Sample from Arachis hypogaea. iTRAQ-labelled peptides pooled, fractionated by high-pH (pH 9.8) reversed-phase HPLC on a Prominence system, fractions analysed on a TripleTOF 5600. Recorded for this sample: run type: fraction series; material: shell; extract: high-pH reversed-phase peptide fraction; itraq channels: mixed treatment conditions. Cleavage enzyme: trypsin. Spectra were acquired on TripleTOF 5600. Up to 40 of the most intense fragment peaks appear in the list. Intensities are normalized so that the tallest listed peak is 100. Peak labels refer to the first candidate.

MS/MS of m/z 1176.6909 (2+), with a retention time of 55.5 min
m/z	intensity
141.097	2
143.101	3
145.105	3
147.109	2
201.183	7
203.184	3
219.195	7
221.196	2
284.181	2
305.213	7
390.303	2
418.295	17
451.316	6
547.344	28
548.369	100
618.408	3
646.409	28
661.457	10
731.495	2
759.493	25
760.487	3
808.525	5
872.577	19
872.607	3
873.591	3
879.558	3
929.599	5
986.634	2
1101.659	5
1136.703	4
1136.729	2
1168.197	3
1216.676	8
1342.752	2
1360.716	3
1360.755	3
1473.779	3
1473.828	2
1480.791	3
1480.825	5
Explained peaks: y1 +K(+304.21) = 451.316, y2 +P = 548.369, y3 +I = 661.457, y4 +F = 808.525, y5 +A = 879.558, y8 +GSL = 1136.703, y12 = 1480.791, b1 +(+304.21)-I = 418.295, b2 +E = 547.344, b3 +V = 646.409, b4 +L = 759.493, b5 +L = 872.577, b6 +G = 929.599, b7 +G = 986.634, b8 +D = 1101.659, b9 +D = 1216.676, b11 +GS = 1360.716, b12 +L = 1473.828, a1 = 390.303, a3 = 618.408, a4 = 731.495, cleaved tag = 305.213
Best hit: (+304.21)-IEVLLGGDDGSLAFIPK(+304.21) (secure, 99%)
Calculated monoisotopic mass: 2351.3562 Da
Intensity explained: 83%
Bonds covered: 15 of 16
Termini: one end was not made by the enzyme